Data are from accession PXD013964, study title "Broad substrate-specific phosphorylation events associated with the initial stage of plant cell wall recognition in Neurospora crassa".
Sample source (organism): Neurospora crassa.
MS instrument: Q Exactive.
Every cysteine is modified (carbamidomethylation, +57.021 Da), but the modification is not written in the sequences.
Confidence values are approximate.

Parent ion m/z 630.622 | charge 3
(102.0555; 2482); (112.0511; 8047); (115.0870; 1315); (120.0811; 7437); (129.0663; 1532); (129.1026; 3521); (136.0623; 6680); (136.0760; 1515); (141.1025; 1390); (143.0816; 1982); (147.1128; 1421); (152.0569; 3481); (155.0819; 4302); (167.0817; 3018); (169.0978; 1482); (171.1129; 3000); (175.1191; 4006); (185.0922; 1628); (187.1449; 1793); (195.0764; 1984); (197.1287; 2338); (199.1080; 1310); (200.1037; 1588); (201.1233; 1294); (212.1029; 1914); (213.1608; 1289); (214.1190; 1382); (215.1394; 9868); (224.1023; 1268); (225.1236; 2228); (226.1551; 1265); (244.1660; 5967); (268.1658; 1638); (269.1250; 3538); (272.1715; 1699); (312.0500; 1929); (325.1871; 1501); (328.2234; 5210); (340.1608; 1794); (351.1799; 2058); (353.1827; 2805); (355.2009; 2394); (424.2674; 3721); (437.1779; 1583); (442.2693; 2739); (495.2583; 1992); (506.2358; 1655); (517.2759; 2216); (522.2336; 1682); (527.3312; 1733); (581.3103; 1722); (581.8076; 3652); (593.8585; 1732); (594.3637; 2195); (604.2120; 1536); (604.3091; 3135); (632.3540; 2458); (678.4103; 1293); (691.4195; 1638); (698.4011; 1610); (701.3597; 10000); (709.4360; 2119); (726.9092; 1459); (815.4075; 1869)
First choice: not identified
Precursor neutral mass: 1888.844 Da